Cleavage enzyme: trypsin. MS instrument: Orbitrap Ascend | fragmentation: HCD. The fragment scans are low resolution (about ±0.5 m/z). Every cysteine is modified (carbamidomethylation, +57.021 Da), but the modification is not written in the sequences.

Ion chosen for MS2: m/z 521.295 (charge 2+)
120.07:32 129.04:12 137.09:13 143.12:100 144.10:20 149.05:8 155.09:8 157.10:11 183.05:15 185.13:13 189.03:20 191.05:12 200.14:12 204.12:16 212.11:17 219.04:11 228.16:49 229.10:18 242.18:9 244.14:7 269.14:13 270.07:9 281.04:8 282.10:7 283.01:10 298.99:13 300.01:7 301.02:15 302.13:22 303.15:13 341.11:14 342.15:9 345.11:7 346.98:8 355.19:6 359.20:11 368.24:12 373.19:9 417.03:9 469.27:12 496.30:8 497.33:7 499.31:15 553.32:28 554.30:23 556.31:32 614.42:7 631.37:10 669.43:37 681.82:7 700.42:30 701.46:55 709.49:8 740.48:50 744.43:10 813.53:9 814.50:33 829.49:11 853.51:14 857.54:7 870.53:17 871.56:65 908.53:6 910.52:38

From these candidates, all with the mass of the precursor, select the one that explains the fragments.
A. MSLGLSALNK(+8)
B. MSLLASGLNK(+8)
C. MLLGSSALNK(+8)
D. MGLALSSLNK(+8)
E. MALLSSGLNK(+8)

It is D, MGLALSSLNK(+8). Number of matched b and y ions: 4 for A, 5 for B, 3 for C, 11 for D and 3 for E.

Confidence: 0.99
Annotation: 740.48 = y7, 910.52 = y9, 669.43 = y6, 556.31 = y5, 302.13 = b3, 189.03 = b2, 853.51 = y8, 269.14 = y2, 137.09 = y1-18, 469.27 = y4, 373.19 = b4, 155.09 = y1, 345.11 = a4, 355.19 = b4-18